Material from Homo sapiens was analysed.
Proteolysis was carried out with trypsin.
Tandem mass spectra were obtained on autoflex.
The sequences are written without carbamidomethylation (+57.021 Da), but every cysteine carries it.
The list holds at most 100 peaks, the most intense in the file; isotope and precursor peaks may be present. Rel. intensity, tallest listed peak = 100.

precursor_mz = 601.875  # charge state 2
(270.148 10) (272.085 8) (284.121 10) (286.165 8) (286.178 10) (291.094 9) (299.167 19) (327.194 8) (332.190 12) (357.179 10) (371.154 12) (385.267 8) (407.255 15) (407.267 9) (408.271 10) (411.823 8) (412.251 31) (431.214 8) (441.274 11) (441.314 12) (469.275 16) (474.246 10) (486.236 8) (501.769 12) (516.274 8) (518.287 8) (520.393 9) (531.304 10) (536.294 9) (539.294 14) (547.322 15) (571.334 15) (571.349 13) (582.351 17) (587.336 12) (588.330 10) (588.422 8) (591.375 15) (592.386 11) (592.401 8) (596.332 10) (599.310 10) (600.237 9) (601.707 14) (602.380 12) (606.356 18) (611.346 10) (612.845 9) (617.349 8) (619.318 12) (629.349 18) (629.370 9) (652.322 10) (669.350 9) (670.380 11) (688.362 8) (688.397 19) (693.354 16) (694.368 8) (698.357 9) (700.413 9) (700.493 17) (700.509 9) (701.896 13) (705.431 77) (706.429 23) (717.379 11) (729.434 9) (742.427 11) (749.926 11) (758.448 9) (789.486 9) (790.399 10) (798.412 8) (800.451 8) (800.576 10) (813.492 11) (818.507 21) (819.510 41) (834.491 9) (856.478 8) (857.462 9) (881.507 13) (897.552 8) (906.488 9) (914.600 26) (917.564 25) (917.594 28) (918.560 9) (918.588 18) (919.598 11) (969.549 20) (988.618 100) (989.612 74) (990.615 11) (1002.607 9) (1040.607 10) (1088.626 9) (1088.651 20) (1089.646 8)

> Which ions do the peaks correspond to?
286.178 = b3, 407.267 = y3, 591.375 = y5, 688.397 = y6-17, 705.431 = y6, 706.429 = y6+i, 818.507 = y7, 917.594 = y8, 988.618 = y9

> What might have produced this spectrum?
1. TIAVINALFLK (99%)

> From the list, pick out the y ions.
y3, y5, y6, y7, y8 and y9.

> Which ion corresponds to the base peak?
That peak, m/z 988.618, is y9: the last 9 residues (AVINALFLK), charge 1+.

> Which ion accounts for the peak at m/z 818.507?
The identity of the m/z 818.507 peak is y7: the last 7 residues (INALFLK), charge 1+.